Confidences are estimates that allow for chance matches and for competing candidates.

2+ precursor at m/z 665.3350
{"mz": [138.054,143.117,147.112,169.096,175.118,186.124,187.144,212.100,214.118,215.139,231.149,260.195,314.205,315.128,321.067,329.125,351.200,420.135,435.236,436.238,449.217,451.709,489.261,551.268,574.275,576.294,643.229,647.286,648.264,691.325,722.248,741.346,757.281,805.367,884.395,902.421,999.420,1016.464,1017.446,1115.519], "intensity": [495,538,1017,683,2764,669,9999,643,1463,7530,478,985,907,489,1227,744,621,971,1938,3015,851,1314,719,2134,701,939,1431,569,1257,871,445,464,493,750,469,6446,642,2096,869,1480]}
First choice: TLVNPNDSNDLK
Match confidence: 0.99
Runners-up: none close
Formula: C55H92N16O22
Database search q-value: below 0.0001
Taxon: Cupriavidus metallidurans
Precursor neutral mass: 1328.655 Da
Order taken from the database: T1-L2, N9-D10
Peak identities: y1 = 147.112; internal VN-CO = 186.124; a2 = 187.144; internal NP = 212.100; internal VN = 214.118; b2 = 215.139; y2 = 260.195; b3 = 314.205; y8++ = 451.709; y4 = 489.261; y5 = 576.294; internal PNDSND = 643.229; y6 = 691.325; y7 = 805.367; y8-H2O = 884.395; y8 = 902.421; y9-NH3 = 999.420; y9 = 1016.464; y10 = 1115.519

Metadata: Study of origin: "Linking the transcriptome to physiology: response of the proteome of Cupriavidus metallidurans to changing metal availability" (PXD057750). The origin of the sample is Cupriavidus metallidurans CH34. Recorded for this sample: medium: Tris-buffered mineral salt medium with sodium gluconate. Cleaved with trypsin. These are HCD spectra acquired on Orbitrap Exploris 480.